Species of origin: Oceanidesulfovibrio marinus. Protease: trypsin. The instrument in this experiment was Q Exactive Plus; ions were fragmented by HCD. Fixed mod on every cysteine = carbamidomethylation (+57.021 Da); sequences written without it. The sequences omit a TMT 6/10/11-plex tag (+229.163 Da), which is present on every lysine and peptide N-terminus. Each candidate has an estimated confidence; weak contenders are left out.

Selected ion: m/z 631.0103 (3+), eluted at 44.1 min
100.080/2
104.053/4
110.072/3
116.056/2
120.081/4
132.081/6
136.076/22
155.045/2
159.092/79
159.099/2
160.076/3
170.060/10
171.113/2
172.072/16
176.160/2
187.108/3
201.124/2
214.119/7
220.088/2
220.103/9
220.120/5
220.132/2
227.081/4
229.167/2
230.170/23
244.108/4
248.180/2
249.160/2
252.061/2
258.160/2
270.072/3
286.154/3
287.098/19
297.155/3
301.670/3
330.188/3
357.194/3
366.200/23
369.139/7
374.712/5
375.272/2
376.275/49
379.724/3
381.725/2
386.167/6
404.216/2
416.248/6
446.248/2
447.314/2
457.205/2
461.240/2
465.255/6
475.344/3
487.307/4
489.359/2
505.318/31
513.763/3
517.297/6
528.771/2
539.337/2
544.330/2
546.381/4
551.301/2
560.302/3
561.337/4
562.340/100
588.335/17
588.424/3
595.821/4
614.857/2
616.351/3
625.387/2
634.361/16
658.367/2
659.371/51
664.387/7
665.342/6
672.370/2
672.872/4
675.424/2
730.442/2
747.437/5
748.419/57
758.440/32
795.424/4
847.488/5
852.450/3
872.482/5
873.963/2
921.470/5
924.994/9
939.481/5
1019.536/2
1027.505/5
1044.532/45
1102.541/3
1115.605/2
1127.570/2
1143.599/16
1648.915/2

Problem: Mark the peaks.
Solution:
376.275: y1 +K
505.318: y2 +E
562.340: y3 +G
748.419: y4 +W
374.712: y4²⁺
847.488: y5 +V
1019.536: y7 +GD
416.248: b1 +W
517.297: b2 +T
588.335: b3 +A
659.371: b4 +A
758.440: b5 +V
872.482: b6 +N
1044.532: b8 +GD
1143.599: b9 +V
487.307: y2-H2O
544.330: y3-H2O
366.200: y4-NH3²⁺
1027.505: b8-NH3
730.442: a5
1115.605: a9
171.113: AV internal
172.072: NG internal
214.119: VN internal
244.108: WG internal
258.160: VW-CO internal
286.154: VW internal
287.098: NGD internal
386.167: VNGD internal
159.092: imm. W
230.170: tag ion

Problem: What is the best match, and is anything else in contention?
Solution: WTAAVNGDVWGEK (prob. 99%)